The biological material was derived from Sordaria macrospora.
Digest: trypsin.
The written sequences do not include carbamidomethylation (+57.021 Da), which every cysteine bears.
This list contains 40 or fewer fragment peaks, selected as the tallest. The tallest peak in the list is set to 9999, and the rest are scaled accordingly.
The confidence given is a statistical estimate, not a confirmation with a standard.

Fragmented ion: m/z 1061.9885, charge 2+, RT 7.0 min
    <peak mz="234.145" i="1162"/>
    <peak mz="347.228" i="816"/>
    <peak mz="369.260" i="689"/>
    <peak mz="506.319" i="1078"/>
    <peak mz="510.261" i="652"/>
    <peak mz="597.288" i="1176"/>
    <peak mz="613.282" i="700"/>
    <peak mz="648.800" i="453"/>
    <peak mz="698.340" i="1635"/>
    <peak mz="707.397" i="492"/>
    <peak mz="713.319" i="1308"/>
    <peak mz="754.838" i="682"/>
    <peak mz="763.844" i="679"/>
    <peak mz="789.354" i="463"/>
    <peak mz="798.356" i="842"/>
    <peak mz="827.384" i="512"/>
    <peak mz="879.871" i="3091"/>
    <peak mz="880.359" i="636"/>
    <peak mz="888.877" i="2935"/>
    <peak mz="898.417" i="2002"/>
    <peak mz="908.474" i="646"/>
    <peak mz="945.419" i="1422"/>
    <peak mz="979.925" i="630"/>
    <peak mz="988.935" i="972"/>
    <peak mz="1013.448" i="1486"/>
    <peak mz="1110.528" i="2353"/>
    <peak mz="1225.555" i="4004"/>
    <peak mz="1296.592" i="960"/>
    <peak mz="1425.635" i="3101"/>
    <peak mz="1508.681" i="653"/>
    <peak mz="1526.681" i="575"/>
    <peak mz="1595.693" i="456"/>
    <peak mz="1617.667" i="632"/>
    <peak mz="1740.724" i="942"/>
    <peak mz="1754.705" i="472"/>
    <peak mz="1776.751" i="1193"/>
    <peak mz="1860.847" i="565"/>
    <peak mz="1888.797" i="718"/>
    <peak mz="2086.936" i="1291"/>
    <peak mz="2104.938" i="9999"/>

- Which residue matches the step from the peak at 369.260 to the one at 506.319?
  Between the peaks lies a gap of 137.059, matching histidine (H), for which the residue mass is 137.059.

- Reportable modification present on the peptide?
  Yes, list dioxidation on M16.

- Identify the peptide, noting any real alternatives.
  * RLVHSNSNSDDAETSM(diox)ISK	0.90

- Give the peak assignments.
  * 234.145 = y(2)
* 347.228 = y(3)
* 510.261 = y(4)
* 597.288 = y(5)
* 698.340 = y(6)
* 827.384 = y(7)
* 898.417 = y(8)
* 1013.448 = y(9)
* 1617.667 = y(15)
* 1754.705 = y(16)
* 369.260 = b(3)
* 506.319 = b(4)
* 707.397 = b(6)
* 908.474 = b(8)
* 1110.528 = b(10)
* 1225.555 = b(11)
* 613.282 = b(11)(2+)
* 1296.592 = b(12)
* 648.800 = b(12)(2+)
* 1425.635 = b(13)
* 713.319 = b(13)(2+)
* 1526.681 = b(14)
* 763.844 = b(14)(2+)
* 1776.751 = b(16)
* 888.877 = b(16)(2+)
* 945.419 = b(17)(2+)
* 988.935 = b(18)(2+)
* 1508.681 = b(14)-H2O
* 754.838 = b(14)-H2O(2+)
* 1595.693 = b(15)-H2O
* 798.356 = b(15)-H2O(2+)
* 879.871 = b(16)-H2O(2+)
* 880.359 = b(16)-NH3(2+)
* 979.925 = b(18)-H2O(2+)

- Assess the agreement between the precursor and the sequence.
  With a calculated m/z of 1061.9871, the error comes to +1.3 ppm.

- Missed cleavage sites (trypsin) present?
  1 found, after R1.